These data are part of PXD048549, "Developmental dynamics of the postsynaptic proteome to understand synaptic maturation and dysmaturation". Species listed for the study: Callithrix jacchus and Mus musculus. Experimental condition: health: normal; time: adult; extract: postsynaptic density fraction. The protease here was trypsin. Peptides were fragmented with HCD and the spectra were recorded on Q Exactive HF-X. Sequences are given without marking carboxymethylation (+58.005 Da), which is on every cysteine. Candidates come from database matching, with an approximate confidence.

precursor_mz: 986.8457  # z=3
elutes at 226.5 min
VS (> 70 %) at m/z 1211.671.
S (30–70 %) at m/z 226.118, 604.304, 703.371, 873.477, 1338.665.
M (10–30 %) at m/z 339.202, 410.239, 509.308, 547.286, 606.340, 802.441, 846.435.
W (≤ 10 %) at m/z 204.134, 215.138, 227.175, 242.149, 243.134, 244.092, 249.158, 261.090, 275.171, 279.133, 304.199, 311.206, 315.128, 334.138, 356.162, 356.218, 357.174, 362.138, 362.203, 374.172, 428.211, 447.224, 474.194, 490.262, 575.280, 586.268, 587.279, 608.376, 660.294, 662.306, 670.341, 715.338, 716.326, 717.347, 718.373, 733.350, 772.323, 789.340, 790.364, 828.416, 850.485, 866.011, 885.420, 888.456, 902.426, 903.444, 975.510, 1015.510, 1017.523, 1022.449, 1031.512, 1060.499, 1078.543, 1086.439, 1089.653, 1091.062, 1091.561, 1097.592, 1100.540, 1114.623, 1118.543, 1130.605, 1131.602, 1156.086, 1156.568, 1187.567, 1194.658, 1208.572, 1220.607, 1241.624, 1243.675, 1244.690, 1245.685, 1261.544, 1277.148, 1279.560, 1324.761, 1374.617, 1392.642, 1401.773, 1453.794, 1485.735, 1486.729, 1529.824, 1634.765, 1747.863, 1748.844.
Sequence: LQDAFSALGQSCLLELPQIAVVGGQSAGK
Match confidence: 99%
Mods: only the fixed ones | Formula: C129H212N34O43S | Error: -0.5 ppm | Matched intensity: 68% | Cleavages seen: 24 of 28 | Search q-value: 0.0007 | Stretches of unproven order: L1-Q2, G9-Q10, Q18-I19, G28-K29
Fragment annotation: 204.134 (y2), 275.171 (y3), 362.203 (y4), 490.262 (y5), 547.286 (y6), 604.304 (y7), 703.371 (y8), 802.441 (y9), 873.477 (y10), 1114.623 (y12), 1211.671 (y13), 606.340 (y13++), 1324.761 (y14), 1453.794 (y15), 242.149 (b2), 357.174 (b3), 428.211 (b4), 575.280 (b5), 662.306 (b6), 733.350 (b7), 846.435 (b8), 1031.512 (b10), 1118.543 (b11), 1279.560 (b12), 1392.642 (b13), 1634.765 (b15), 1747.863 (b16), 587.279 (y7-NH3), 1097.592 (y12-NH3), 715.338 (b7-H2O), 716.326 (b7-NH3), 828.416 (b8-H2O), 1100.540 (b11-H2O), 1261.544 (b12-H2O), 215.138 (int. LE-CO), 226.118 (int. PQ), 227.175 (int. LL), 243.134 (int. LE), 244.092 (int. QD), 315.128 (int. QDA), 334.138 (int. DAF), 339.202 (int. LPQ), 356.218 (int. LLE), 362.138 (int. SCL), 410.239 (int. PQIA), 509.308 (int. PQIAV), 608.376 (int. PQIAVV)